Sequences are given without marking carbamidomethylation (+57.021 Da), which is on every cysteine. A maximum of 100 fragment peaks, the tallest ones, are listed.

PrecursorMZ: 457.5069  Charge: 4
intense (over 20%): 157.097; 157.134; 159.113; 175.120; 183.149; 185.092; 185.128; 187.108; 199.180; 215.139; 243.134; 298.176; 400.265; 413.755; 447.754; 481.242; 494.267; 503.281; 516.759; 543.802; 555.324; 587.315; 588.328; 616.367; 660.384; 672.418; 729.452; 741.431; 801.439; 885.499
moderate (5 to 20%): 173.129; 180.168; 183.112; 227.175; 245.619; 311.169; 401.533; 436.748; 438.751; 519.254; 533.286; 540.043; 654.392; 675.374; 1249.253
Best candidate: VRIEGVSVDAESGKPRK
ID confidence: high
Modifications: none
Chemical formula: C77H135N25O26
Mass error: -1.4 ppm
Bond coverage: 7 of 16
Taxon: Aquifex aeolicus
Order not shown by the fragments: V1-G5, A10-E11, S12-K14, P15-K17
Fragment ions:
y3	400.265
y8^2	436.748
y9^2	494.267
y10^2	543.802
b5	555.324
y11^2	587.315
b6	654.392
y6	672.418
b7	741.431
Further peaks fit a co-eluting peptide: SPLIEQVK [z=2] - b2 185.092, b3 298.176, y4 503.281, y5 616.367, y6 729.452

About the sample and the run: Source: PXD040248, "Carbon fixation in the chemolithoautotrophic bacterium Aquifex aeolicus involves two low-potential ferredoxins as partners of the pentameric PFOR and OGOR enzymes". The material is from Aquifex aeolicus. Shotgun proteomic profiling of the chemolithoautotrophic hyperthermophile Aquifex aeolicus grown on hydrogen, thiosulfate and CO2, to check which carbon fixation enzymes (reverse TCA cycle, putative Wood-Ljungdahl-like pathway) are produced. These two runs are duplicate total-protein extracts prepared with the S-Trap method; there is no experimental contrast. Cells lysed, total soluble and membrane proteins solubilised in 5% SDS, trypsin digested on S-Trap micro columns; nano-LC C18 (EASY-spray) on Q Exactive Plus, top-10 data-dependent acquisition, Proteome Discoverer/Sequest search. The sample: strain: VF5; material: cells; medium: SME mineral medium with H2/CO2 and thiosulfate; time: late exponential phase; extract: soluble fraction. The protease used was trypsin. Fragmentation | HCD.